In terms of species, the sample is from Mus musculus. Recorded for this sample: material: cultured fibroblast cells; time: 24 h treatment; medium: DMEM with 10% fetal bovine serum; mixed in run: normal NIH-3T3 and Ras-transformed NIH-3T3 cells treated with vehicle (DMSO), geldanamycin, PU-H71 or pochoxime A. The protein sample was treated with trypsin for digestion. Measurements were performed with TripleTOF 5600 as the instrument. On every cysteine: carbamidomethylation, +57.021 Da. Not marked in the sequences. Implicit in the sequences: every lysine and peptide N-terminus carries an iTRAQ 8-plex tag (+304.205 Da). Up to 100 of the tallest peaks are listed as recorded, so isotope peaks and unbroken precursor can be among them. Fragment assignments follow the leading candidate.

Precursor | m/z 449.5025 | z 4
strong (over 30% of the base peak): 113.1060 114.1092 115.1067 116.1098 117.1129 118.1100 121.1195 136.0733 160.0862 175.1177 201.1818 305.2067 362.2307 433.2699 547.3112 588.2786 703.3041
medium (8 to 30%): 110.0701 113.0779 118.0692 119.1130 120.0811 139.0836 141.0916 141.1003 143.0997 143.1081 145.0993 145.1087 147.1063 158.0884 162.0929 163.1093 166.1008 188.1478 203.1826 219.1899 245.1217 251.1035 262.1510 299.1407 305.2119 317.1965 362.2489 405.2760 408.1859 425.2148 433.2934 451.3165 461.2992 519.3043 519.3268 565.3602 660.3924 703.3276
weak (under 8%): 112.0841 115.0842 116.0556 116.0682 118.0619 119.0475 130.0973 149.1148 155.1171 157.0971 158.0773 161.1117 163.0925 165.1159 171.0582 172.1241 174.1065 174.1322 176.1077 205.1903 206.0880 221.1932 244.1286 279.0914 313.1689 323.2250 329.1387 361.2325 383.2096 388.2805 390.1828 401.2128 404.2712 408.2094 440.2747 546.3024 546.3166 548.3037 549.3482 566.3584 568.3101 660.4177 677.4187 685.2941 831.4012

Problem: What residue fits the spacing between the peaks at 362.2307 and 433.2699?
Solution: For a gap of 71.0392, the match is alanine (A), with residue mass 71.0371.

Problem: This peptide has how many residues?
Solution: 10 amino acid residues.

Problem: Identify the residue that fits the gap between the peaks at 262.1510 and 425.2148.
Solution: Gap of 163.0638 observed, consistent with residue mass 163.0633 for tyrosine (Y).

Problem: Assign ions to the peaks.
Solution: y1 175.1177, y2 262.1510, y3 425.2148, y4 588.2786, y5 703.3041, y6²⁺ 568.3101, b1 362.2307, b2 433.2699, b3 547.3112, b4 660.3924, y2-NH3 245.1217, y3-NH3 408.1859, y5-H2O 685.2941, a2 405.2760, a3 519.3268, imm. Y 136.0733, tag ion 305.2119, reporter 113.1060, reporter 114.1092, reporter 115.1067, reporter 116.1098, reporter 117.1129, reporter 118.1100, reporter 119.1130, reporter 121.1195

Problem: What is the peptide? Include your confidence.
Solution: {"GANLKDYYSR": "secure"}

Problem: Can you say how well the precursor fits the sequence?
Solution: Theory gives m/z 449.5044; the error is then -4.3 ppm.

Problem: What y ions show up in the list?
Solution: y1, y2, y3, y4, y5 and y6.

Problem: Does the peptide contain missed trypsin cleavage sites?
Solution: The count is 1, after K5.

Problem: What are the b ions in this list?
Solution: b1, b2, b3 and b4.